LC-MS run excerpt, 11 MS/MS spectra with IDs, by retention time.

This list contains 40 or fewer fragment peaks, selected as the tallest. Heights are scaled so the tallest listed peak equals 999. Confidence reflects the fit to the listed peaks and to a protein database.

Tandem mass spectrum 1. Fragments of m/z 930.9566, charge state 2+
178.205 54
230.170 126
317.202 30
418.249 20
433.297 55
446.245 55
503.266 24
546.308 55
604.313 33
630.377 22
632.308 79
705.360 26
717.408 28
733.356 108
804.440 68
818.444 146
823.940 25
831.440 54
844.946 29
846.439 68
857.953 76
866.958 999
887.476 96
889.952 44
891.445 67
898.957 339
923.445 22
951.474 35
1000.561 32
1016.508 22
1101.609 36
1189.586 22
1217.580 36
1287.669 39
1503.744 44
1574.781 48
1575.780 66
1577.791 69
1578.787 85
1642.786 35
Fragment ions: 433.297: y2, 317.202: b1, 446.245: b2, 503.266: b3, 632.308: b4, 733.356: b5, 846.439: b6, 630.377: y4-CH4SO, 717.408: y5-CH4SO, 804.440: y6-CH4SO, 951.474: y7-CH4SO, 1016.508: b8-CH4SO, 1217.580: b10-CH4SO, 418.249: a2, 604.313: a4, 705.360: a5, 818.444: a6, 898.957: precursor-CH4SO++, 230.170: whole tag
Call: [+229.1629]-SEGETIM[+15.9949]SSNM[+15.9949]GK[+229.1629]
Match confidence: good

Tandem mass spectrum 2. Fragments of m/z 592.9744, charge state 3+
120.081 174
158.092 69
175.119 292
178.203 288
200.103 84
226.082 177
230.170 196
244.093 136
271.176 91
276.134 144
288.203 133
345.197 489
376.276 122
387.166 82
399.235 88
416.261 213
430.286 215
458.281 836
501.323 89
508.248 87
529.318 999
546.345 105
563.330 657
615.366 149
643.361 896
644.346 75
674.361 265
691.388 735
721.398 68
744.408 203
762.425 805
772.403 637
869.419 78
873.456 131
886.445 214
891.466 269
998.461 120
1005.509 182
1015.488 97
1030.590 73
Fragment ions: 175.119: y1, 288.203: y2, 416.261: y3, 563.330: y4, 691.388: y5, 762.425: y6, 891.466: y7, 1005.509: y8, 345.197: b1, 458.281: b2, 529.318: b3, 643.361: b4, 772.403: b5, 886.445: b6, 1015.488: b7, 158.092: y1-NH3, 271.176: y2-NH3, 399.235: y3-NH3, 674.361: y5-NH3, 873.456: y7-H2O, 869.419: b6-NH3, 998.461: b7-NH3, 430.286: a2, 501.323: a3, 615.366: a4, 744.408: a5, 200.103: internal AQ, 226.082: internal NE-H2O, 244.093: internal NE, 276.134: internal QF, 120.081: imm(F), 230.170: whole tag
Call: [+229.1629]-DIANENEAQFQIR
Match confidence: firm

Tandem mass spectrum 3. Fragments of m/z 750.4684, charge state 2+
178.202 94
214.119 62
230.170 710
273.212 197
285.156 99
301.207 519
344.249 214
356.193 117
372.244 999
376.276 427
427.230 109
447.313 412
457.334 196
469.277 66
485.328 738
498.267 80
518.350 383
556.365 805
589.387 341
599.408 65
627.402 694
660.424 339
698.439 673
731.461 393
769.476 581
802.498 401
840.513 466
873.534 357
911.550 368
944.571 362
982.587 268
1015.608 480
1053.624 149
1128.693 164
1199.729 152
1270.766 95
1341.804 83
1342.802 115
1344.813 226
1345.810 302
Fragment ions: 376.276: y1, 447.313: y2, 518.350: y3, 589.387: y4, 660.424: y5, 731.461: y6, 802.498: y7, 873.534: y8, 944.571: y9, 1015.608: y10, 1128.693: y11, 1199.729: y12, 301.207: b1, 372.244: b2, 485.328: b3, 556.365: b4, 627.402: b5, 698.439: b6, 769.476: b7, 840.513: b8, 911.550: b9, 982.587: b10, 1053.624: b11, 273.212: a1, 344.249: a2, 457.334: a3, 599.408: a5, 214.119: internal AAA, 285.156: internal AAAA, 230.170: whole tag
Call: [+229.1629]-AAIAAAAAAAAAK[+229.1629]
Match confidence: firm

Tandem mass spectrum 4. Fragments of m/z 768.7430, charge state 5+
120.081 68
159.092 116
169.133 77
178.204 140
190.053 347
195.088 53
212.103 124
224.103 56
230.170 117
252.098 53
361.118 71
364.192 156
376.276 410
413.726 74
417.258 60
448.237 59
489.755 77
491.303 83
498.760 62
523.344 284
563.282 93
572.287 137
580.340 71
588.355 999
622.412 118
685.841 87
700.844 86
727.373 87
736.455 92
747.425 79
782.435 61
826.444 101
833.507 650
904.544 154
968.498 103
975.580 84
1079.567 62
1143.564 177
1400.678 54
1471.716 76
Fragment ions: 376.276: y1, 491.303: y2, 588.355: y3, 782.435: y5, 968.498: y7, 685.841: y11++, 1471.716: y12, 190.053: b1, 361.118: b3, 195.088: internal GH, 120.081: imm(F), 230.170: whole tag
Call: [+42.0106]-M[+15.9949]NGPVDGLC[+57.0215]DHSLSEEGAFM[+15.9949]FTSESVGEGHPDK[+229.1629]
Match confidence: good

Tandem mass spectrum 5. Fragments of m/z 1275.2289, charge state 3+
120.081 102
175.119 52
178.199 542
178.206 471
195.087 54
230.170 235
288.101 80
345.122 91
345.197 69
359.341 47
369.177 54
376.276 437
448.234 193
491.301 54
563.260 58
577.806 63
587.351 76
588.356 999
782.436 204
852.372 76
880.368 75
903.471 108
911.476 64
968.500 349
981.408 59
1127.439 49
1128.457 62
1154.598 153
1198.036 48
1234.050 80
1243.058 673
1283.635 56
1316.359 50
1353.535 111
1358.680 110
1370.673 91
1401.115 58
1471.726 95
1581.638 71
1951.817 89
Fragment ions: 376.276: y1, 491.301: y2, 588.356: y3, 782.436: y5, 911.476: y6, 968.500: y7, 1154.598: y9, 577.806: y9++, 1283.635: y10, 1370.673: y11, 1471.726: y12, 288.101: b2, 345.122: b3, 195.087: internal GH, 369.177: internal GPVD, 120.081: imm(F), 230.170: whole tag
Call: [+42.0106]-MNGPVDGLC[+57.0215]DHSLSEEGAFM[+15.9949]FTSESVGEGHPDK[+229.1629]
Match confidence: good

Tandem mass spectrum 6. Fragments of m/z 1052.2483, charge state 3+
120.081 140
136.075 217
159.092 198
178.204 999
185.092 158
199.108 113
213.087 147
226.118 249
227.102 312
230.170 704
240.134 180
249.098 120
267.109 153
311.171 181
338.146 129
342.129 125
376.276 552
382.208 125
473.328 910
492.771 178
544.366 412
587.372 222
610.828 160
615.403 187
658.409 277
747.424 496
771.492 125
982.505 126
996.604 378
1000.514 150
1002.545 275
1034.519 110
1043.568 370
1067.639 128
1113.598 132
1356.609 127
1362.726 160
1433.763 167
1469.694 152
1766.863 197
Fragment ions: 376.276: y1, 544.366: y3, 615.403: y4, 996.604: y9, 1067.639: y10, 747.424: b5, 1002.545: b8, 1362.726: b12, 1433.763: b13, 240.134: internal AAP, 311.171: internal AAAP, 382.208: internal PAAAA, 120.081: imm(F), 230.170: whole tag
Call: [+229.1629]-AFLADPSAFAAAAPAAAATTAAPAAAAAPAK[+229.1629]
Match confidence: good

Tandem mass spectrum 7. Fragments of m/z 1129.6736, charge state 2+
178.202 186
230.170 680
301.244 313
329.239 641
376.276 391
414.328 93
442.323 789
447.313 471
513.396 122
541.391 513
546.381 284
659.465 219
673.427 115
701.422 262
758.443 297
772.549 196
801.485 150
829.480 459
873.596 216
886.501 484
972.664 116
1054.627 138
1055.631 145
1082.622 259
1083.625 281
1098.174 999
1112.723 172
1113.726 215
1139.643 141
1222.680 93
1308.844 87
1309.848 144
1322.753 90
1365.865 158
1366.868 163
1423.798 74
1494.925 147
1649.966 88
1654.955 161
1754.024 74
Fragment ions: 376.276: y1, 447.313: y2, 546.381: y3, 659.465: y4, 772.549: y5, 873.596: y6, 972.664: y7, 329.239: b1, 442.323: b2, 541.391: b3, 701.422: b4, 758.443: b5, 829.480: b6, 886.501: b7, 1082.622: b9, 1139.643: b10, 1112.723: y9-CH4SO, 1308.844: y11-CH4SO, 1365.865: y12-CH4SO, 1222.680: b11-CH4SO, 301.244: a1, 414.328: a2, 513.396: a3, 673.427: a4, 801.485: a6, 1054.627: a9, 230.170: whole tag, 1055.631: a9 isotope, 1083.625: b9 isotope, 1113.726: y9-CH4SO isotope, 1366.868: y12-CH4SO isotope
Call: [+229.1629]-VLVC[+57.0215]GAGPVGM[+15.9949]VTLLVAK[+229.1629]
Match confidence: firm

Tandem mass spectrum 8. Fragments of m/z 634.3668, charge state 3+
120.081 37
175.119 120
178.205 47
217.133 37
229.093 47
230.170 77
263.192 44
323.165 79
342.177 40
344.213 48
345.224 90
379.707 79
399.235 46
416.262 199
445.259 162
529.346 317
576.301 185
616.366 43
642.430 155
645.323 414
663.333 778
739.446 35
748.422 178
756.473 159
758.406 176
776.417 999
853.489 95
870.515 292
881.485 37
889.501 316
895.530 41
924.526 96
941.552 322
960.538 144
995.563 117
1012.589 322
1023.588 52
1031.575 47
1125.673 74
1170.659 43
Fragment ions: 175.119: y1, 345.224: y3, 416.262: y4, 529.346: y5, 642.430: y6, 756.473: y7, 870.515: y8, 941.552: y9, 1012.589: y10, 1125.673: y11, 344.213: b1, 445.259: b2, 576.301: b3, 663.333: b4, 776.417: b5, 889.501: b6, 960.538: b7, 1031.575: b8, 399.235: y4-NH3, 739.446: y7-NH3, 853.489: y8-NH3, 924.526: y9-NH3, 995.563: y10-NH3, 645.323: b4-H2O, 758.406: b5-H2O, 748.422: a5, 229.093: internal NN, 342.177: internal NNL, 230.170: whole tag
Call: [+229.1629]-NTMSLLAANNLLAGLR
Match confidence: firm

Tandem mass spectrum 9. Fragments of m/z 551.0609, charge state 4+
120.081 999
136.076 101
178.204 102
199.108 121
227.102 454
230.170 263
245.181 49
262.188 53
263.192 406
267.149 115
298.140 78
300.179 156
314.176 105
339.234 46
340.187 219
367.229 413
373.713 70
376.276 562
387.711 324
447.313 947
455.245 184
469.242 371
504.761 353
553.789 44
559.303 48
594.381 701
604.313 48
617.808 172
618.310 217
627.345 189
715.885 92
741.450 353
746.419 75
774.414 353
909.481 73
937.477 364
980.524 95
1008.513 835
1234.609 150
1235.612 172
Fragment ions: 376.276: y1, 447.313: y2, 594.381: y3, 741.450: y4, 367.229: b1, 627.345: b3, 314.176: b3++, 774.414: b4, 387.711: b4++, 937.477: b5, 469.242: b5++, 1008.513: b6, 504.761: b6++, 1234.609: b8, 617.808: b8++, 909.481: y13-NH3++, 339.234: a1, 746.419: a4, 980.524: a6, 199.108: internal PE-CO, 227.102: internal PE, 298.140: internal APE, 340.187: internal PEL, 120.081: imm(F), 136.076: imm(Y), 230.170: whole tag, 618.310: b8++ isotope, 1235.612: b8 isotope
Call: [+229.1629]-HPYFYAPELLFFAK[+229.1629]
Match confidence: firm

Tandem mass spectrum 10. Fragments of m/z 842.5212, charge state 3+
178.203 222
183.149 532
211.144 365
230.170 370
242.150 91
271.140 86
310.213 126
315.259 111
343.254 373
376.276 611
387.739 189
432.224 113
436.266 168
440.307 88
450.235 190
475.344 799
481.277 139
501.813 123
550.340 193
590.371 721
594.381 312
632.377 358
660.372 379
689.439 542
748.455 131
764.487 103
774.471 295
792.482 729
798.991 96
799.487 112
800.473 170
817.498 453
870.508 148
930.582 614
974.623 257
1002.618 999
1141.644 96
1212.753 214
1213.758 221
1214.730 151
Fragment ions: 376.276: y1, 475.344: y2, 590.371: y3, 689.439: y4, 817.498: y5, 930.582: y6, 1214.730: y9, 343.254: b1, 440.307: b2, 594.381: b4, 792.482: b6, 1002.618: b8, 1212.753: b10, 799.487: y5-H2O, 800.473: y5-NH3, 774.471: b6-H2O, 315.259: a1, 764.487: a6, 974.623: a8, 183.149: internal PL-CO, 211.144: internal PL, 242.150: internal LQ, 271.140: internal VGN, 310.213: internal PIV, 450.235: internal PPGPT, 481.277: internal PIVGN, 230.170: whole tag, 1213.758: b10 isotope
Call: [+229.1629]-LPPGPTPLPIVGNILQVDVK[+229.1629]
Match confidence: firm

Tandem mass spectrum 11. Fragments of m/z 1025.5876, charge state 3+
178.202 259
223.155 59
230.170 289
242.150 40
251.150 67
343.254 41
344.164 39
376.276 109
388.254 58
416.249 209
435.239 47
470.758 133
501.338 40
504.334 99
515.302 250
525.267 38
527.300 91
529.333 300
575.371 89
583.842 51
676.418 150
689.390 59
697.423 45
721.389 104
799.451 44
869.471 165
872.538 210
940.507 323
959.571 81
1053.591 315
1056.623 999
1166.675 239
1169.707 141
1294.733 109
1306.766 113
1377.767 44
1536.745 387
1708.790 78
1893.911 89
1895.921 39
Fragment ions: 376.276: y1, 504.334: y2, 575.371: y3, 676.418: y4, 872.538: y6, 959.571: y7, 1056.623: y8, 1169.707: y9, 1306.766: y10, 416.249: b1, 529.333: b2, 697.423: b4, 869.471: b6, 940.507: b7, 1053.591: b8, 1166.675: b9, 1294.733: b10, 1377.767: b11-CH4SO, 501.338: a2, 223.155: internal IH-CO, 242.150: internal LQ, 251.150: internal IH, 525.267: internal PAGDAL, 230.170: whole tag
Call: [+229.1629]-WLPAGDALLQM[+15.9949]ITIHLPSPVTAQK[+229.1629]
Match confidence: firm

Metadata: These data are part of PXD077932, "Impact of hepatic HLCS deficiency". The origin of the sample is Mus musculus. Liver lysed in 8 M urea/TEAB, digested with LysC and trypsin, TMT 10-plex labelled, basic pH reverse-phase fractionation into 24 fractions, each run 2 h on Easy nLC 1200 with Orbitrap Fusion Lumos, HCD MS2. Peptides were generated by digestion with trypsin. The peptide ions were fragmented by HCD; the mass spectrometer was Orbitrap Fusion Lumos.